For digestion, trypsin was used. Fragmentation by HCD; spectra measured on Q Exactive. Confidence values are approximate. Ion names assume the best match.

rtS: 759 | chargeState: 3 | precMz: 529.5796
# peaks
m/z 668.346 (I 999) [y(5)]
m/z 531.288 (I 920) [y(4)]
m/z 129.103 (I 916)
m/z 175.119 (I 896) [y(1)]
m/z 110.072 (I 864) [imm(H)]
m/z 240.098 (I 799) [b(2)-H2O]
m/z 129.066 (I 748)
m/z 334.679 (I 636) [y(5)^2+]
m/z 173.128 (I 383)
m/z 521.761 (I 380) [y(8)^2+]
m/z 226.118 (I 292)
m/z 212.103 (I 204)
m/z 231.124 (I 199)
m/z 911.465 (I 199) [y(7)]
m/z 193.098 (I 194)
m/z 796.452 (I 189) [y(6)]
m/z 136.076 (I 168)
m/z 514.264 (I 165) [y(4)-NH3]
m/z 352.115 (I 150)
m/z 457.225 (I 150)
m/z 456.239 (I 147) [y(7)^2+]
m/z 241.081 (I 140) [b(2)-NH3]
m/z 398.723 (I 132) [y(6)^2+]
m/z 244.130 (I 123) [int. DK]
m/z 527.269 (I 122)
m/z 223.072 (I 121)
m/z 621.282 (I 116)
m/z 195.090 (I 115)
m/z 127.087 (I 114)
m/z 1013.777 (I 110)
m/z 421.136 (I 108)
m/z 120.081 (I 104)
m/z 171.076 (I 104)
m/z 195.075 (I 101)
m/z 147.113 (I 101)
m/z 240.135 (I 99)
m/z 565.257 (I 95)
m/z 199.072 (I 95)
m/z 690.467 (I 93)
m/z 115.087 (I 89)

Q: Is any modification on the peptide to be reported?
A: No modifications to list.

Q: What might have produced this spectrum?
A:
  EQESAMDKHNLER - 99%

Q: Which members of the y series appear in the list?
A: y1, y4, y5, y6, y7 and y8.

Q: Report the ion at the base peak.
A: The ion y(5) accounts for m/z 668.346: the last 5 residues (HNLER), charge 1+.

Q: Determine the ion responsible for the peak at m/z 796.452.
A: Ion: y(6). m/z: 796.452. Corresponds to the last 6 residues (KHNLER), charge 1+.

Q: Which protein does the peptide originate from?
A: General transcription factor 3C polypeptide 1 (GTF3C1, Q12789), residues 1077 to 1089.